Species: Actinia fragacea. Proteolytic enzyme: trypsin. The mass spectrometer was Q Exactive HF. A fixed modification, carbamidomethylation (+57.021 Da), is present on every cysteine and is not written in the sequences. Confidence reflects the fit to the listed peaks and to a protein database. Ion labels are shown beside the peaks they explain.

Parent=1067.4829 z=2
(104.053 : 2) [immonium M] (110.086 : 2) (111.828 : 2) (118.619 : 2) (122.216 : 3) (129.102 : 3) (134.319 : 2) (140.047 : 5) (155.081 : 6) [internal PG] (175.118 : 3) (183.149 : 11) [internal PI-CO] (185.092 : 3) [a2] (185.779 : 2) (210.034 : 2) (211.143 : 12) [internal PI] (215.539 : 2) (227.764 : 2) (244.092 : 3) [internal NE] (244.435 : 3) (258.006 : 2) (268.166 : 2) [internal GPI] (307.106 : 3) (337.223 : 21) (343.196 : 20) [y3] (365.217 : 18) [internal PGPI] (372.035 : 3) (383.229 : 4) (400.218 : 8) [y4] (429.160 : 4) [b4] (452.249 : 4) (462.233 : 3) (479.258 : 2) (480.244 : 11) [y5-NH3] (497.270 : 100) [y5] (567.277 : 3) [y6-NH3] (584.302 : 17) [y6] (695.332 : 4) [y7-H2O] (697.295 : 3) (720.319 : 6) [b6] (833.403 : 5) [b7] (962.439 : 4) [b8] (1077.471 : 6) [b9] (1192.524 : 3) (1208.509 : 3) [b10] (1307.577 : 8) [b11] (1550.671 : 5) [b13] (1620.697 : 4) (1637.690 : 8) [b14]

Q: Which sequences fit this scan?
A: DPTDKYLEDMVNESPGPIN
How sure: 0.99
Other possibilities: none found

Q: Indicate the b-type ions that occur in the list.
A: b4, b6, b7, b8, b9, b10, b11, b13 and b14.

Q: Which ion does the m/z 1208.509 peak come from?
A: The peak at m/z 1208.509 is b10: the first 10 residues (DPTDKYLEDM), charge 1+.

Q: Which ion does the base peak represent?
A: m/z 497.270 corresponds to y5, i.e. the last 5 residues (PGPIN), charge 1+.

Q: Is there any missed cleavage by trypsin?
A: 1, on the C-terminal side of K5.